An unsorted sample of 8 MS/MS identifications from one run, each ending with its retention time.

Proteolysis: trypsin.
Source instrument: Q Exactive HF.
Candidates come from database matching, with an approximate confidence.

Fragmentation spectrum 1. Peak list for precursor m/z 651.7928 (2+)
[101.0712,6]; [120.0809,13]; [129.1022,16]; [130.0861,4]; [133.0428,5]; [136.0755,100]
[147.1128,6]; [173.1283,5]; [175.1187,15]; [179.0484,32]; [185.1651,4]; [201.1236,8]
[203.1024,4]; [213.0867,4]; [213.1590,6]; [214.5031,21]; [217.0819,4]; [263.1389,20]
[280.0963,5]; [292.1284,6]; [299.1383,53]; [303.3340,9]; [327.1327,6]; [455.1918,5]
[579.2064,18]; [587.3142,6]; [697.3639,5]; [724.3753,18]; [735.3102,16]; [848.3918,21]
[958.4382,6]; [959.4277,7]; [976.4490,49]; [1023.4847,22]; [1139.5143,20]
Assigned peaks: 179.0484 (y1), 280.0963 (y2), 579.2064 (y5), 735.3102 (y6), 848.3918 (y7), 976.4490 (y8), 1139.5143 (y9), 327.1327 (b2), 455.1918 (b3), 724.3753 (b5), 1023.4847 (b8), 958.4382 (y8-18), 959.4277 (y8-17), 299.1383 (a2), 217.0819 (int. DT), 292.1284 (int. YQ), 101.0712 (Imm-Q), 133.0428 (Imm-C(cam)), 136.0755 (Imm-Y)
Best hit: YYQLRPSDTC[+57.0215]
Confidence: high
Eluted at 51.8 min

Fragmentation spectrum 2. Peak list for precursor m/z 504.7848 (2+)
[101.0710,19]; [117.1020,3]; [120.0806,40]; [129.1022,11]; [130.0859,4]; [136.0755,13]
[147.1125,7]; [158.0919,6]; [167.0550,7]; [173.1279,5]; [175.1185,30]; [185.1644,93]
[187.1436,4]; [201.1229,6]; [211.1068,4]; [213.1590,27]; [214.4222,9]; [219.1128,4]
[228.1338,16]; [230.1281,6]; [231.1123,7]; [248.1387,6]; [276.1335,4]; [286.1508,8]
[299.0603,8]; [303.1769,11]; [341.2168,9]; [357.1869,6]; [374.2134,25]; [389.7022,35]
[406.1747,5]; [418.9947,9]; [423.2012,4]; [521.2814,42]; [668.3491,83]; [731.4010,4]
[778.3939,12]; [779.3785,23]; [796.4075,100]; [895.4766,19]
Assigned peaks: 175.1185 (y1), 303.1769 (y2), 374.2134 (y3), 521.2814 (y4), 668.3491 (y5), 796.4075 (y6), 895.4766 (y7), 213.1590 (b2), 341.2168 (b3), 158.0919 (y1-17), 286.1508 (y2-17), 357.1869 (y3-17), 779.3785 (y6-17), 185.1644 (a2), 219.1128 (int. FA), 228.1338 (int. VQ), 248.1387 (int. QF-28), 276.1335 (int. QF), 423.2012 (int. QFF), 101.0710 (Imm-Q), 120.0806 (Imm-F)
Best hit: IVQFFAQR
Confidence: high
Eluted at 80.5 min

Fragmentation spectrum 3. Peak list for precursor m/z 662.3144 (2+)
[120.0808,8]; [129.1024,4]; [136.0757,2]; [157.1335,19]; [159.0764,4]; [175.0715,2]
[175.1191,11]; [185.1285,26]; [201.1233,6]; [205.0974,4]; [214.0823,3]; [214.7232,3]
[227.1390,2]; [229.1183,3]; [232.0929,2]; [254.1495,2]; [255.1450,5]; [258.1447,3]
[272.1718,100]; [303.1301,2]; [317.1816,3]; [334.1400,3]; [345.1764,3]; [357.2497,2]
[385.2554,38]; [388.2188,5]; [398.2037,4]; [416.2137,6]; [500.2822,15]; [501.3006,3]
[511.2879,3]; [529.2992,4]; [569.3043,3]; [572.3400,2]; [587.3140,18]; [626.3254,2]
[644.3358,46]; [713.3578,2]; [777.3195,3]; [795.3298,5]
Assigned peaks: 175.1191 (y1), 272.1718 (y2), 385.2554 (y3), 500.2822 (y4), 587.3140 (y5), 644.3358 (y6), 795.3298 (y7), 185.1285 (b2), 416.2137 (b5), 529.2992 (b6), 255.1450 (y2-17), 569.3043 (y5-18), 626.3254 (y6-18), 777.3195 (y7-18), 254.1495 (b3-18), 398.2037 (b5-18), 511.2879 (b6-18), 157.1335 (a2), 388.2188 (a5), 501.3006 (a6), 159.0764 (int. AS), 175.0715 (int. SS), 201.1233 (int. DL-28), 214.0823 (int. SSG-18), 229.1183 (int. DL), 232.0929 (int. SSG), 258.1447 (int. SGL), 303.1301 (int. ASSG), 345.1764 (int. SSGL)
Best hit: IASSGLC[+47.9847]GSDLPR
Confidence: fairly high
Eluted at 66.8 min

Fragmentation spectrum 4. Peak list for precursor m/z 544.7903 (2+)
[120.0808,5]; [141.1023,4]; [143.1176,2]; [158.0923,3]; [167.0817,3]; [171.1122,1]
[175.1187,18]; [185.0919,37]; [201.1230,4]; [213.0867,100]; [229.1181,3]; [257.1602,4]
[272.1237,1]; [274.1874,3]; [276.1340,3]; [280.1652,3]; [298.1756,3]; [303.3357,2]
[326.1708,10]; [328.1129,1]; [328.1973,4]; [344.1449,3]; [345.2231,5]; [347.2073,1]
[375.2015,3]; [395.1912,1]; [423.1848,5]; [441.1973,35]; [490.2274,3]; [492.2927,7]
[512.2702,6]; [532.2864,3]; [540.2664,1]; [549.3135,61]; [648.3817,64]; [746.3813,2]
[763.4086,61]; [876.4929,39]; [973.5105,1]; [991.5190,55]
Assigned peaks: 175.1187 (y1), 274.1874 (y2), 345.2231 (y3), 492.2927 (y4), 549.3135 (y5), 648.3817 (y6), 763.4086 (y7), 876.4929 (y8), 991.5190 (y9), 213.0867 (b2), 326.1708 (b3), 441.1973 (b4), 540.2664 (b5), 158.0923 (y1-17), 257.1602 (y2-17), 328.1973 (y3-17), 532.2864 (y5-17), 746.3813 (y7-17), 973.5105 (y9-18), 423.1848 (b4-18), 185.0919 (a2), 298.1756 (a3), 512.2702 (a5), 143.1176 (int. AV-28), 171.1122 (int. AV), 201.1230 (int. DI-28), 229.1181 (int. DI), 272.1237 (int. DVG), 276.1340 (int. GFA), 344.1449 (int. DID), 375.2015 (int. VGFA), 120.0808 (Imm-F)
Best hit: PDIDVGFAVR
Confidence: high
Eluted at 103.7 min

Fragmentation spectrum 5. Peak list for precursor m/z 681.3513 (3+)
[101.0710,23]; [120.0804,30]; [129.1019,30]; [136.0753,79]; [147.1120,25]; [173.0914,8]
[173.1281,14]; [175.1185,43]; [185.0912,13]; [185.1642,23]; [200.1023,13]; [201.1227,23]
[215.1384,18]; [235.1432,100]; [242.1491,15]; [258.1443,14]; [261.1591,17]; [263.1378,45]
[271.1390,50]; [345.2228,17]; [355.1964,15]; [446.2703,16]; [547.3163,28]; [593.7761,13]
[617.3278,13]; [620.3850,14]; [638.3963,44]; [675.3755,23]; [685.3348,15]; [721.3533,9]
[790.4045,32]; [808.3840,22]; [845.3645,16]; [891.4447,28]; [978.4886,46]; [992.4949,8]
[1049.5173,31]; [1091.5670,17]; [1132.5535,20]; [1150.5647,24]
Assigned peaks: 175.1185 (y1), 345.2228 (y3), 446.2703 (y4), 547.3163 (y5), 675.3755 (y6), 790.4045 (y7), 891.4447 (y8), 992.4949 (y9), 1049.5173 (y10), 1150.5647 (y11), 263.1378 (b2), 1132.5535 (y11-18), 617.3278 (b6-18), 235.1432 (a2), 173.0914 (int. AT), 173.1281 (int. TV-28), 201.1227 (int. TV), 258.1443 (int. VTG), 101.0710 (Imm-Q), 136.0753 (Imm-Y)
Best hit: YVATTVTGVTGTTN[+0.9840]QTTGLR
Confidence: high
Eluted at 70.7 min

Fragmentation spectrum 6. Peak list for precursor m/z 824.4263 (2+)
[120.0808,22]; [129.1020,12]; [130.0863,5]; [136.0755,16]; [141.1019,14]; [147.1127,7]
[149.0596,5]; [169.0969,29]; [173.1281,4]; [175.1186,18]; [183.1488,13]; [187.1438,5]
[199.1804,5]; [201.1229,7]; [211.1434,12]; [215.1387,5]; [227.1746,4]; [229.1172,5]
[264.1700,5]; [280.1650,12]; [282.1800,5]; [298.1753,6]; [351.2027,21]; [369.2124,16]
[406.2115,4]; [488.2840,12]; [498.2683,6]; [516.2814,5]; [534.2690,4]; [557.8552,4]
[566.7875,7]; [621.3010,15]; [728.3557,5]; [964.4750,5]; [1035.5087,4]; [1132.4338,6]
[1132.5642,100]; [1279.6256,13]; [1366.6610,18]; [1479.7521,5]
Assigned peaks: 147.1127 (y1), 406.2115 (y3), 534.2690 (y5), 621.3010 (y6), 964.4750 (y9), 1035.5087 (y10), 1132.5642 (y11), 566.7875 (y11^2+), 1279.6256 (y12), 1366.6610 (y13), 1479.7521 (y14), 169.0969 (b2), 282.1800 (b3), 369.2124 (b4), 516.2814 (b5), 129.1020 (y1-18), 130.0863 (y1-17), 264.1700 (b3-18), 351.2027 (b4-18), 498.2683 (b5-18), 141.1019 (a2), 488.2840 (a5), 173.1281 (int. LS-28), 183.1488 (int. PL-28), 187.1438 (int. TL-28), 201.1229 (int. LS), 211.1434 (int. PL), 215.1387 (int. TL), 280.1650 (int. PLS-18), 298.1753 (int. PLS), 120.0808 (Imm-F)
Best hit: APLSFPATLESGAC[+57.0215]VK
Confidence: high
Eluted at 96.5 min

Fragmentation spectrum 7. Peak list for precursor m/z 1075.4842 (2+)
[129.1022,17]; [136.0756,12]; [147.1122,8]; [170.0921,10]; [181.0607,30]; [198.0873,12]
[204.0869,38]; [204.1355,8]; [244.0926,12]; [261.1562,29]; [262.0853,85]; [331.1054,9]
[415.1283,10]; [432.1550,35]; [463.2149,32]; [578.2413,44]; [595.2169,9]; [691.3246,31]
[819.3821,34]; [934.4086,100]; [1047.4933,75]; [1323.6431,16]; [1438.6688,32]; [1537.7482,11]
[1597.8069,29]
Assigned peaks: 147.1122 (y1), 261.1562 (y2), 463.2149 (y4), 578.2413 (y5), 691.3246 (y6), 819.3821 (y7), 934.4086 (y8), 1047.4933 (y9), 1323.6431 (y11), 1438.6688 (y12), 1537.7482 (y13), 262.0853 (b2), 129.1022 (y1-18), 198.0873 (b2-64), 331.1054 (b3-18), 432.1550 (b4-18), 595.2169 (b5-18), 244.0926 (int. N[+0.9840]Q), 136.0756 (Imm-Y)
Best hit: NM[+15.9949]STYVDYIIN[+0.9840]QIDSDNK
Confidence: high
Eluted at 93.5 min

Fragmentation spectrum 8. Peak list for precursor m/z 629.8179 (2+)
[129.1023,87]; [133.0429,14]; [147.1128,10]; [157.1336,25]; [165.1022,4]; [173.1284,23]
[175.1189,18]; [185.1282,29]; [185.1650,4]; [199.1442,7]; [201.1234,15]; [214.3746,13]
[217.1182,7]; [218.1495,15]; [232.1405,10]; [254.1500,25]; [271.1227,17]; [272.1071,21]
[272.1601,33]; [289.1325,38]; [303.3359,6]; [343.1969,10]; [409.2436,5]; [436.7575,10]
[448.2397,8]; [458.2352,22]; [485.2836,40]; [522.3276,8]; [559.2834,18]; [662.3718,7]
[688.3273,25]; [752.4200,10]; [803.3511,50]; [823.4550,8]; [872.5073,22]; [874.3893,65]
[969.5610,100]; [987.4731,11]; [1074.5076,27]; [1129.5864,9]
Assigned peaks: 175.1189 (y1), 232.1405 (y2), 458.2352 (y4), 559.2834 (y5), 688.3273 (y6), 803.3511 (y7), 874.3893 (y8), 987.4731 (y9), 1074.5076 (y10), 185.1282 (b2), 272.1601 (b3), 254.1500 (b3-18), 157.1336 (a2), 173.1284 (int. SL-28), 201.1234 (int. SL), 343.1969 (int. ASLA)
Best hit: LASLADETPEGR
Confidence: high
Eluted at 51.2 min